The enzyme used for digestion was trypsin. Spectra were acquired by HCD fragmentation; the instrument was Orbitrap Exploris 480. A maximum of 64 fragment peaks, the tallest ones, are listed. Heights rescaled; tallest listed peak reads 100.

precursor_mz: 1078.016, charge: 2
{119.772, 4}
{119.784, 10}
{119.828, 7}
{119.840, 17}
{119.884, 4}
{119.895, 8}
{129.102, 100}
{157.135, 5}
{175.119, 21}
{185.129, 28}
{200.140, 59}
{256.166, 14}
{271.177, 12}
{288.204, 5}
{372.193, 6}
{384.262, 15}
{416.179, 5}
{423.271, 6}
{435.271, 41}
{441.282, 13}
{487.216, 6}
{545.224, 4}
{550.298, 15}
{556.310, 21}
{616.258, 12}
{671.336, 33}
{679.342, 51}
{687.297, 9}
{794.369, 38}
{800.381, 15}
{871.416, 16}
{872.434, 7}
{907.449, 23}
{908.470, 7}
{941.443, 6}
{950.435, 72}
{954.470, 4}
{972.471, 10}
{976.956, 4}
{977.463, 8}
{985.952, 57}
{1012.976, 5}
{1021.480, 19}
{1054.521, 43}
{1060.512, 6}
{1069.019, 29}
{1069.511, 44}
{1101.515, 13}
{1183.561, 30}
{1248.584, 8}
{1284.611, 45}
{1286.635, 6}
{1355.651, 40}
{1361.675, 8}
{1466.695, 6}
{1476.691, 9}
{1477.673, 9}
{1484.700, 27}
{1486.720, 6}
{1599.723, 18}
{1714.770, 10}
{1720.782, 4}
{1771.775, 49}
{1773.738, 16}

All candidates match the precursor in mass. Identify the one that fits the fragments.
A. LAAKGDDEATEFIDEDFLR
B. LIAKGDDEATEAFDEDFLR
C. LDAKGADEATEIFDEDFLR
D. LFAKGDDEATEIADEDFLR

A, namely LAAKGDDEATEFIDEDFLR. b and y ions matched to peaks: 31 for A, 11 for B, 23 for C and 10 for D.

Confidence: near certain
Explained peaks:
- a2, 157.135
- y1, 175.119
- b2, 185.129
- internal AK, 200.140
- b3, 256.166
- y2-NH3, 271.177
- y2, 288.204
- b4, 384.262
- internal KGDD, 416.179
- b5-H2O, 423.271
- y3, 435.271
- b5, 441.282
- y4, 550.298
- b6, 556.310
- b7, 671.336
- y5, 679.342
- y6, 794.369
- b8, 800.381
- b9, 871.416
- y7, 907.449
- y16-H2O++, 941.443
- y16++, 950.435
- b10, 972.471
- y17-H2O++, 976.956
- y17-H2O++ 13C, 977.463
- y17++, 985.952
- y18++, 1021.480
- y8, 1054.521
- p-H2O++, 1069.019
- p-NH3++, 1069.511
- b11, 1101.515
- y9, 1183.561
- b12, 1248.584
- y10, 1284.611
- y11, 1355.651
- b13, 1361.675
- y12-H2O, 1466.695
- b14, 1476.691
- y12, 1484.700
- y13, 1599.723
- y14, 1714.770
- y15, 1771.775